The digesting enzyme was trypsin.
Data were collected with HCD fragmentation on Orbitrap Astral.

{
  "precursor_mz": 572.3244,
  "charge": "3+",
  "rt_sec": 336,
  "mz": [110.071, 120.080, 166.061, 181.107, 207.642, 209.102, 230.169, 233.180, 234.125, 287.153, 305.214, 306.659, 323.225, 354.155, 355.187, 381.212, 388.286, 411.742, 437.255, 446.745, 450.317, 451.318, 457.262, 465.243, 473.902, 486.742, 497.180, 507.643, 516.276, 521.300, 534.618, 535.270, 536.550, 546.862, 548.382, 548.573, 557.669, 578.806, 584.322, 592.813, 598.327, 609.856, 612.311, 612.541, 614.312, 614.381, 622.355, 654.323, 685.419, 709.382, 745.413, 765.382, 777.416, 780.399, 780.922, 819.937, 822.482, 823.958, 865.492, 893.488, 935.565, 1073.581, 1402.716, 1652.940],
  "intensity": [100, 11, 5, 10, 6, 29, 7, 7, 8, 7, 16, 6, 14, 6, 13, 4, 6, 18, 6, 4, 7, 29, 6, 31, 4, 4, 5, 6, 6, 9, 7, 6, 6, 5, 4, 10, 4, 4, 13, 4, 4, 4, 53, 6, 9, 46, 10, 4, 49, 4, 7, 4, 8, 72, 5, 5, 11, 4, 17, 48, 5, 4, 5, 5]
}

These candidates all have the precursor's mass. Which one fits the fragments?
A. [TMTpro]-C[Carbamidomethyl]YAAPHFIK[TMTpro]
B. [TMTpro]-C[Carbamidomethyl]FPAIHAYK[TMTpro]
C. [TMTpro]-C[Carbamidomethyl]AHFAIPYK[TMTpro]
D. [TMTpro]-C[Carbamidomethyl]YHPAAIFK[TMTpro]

Choose B, [TMTpro]-C[Carbamidomethyl]FPAIHAYK[TMTpro].

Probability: 99%
Identified fragments: y1 451.318 | y2 614.381 | y3 685.419 | y4 822.482 | y4++ 411.742 | y5 935.565 | b1 465.243 | b2 612.311 | b4 780.399 | b5 893.488 | a2 584.322 | a5 865.492 | internal HA-CO 181.107 | internal HA 209.102 | H immonium 110.071 | F immonium 120.080 | cleaved tag 305.214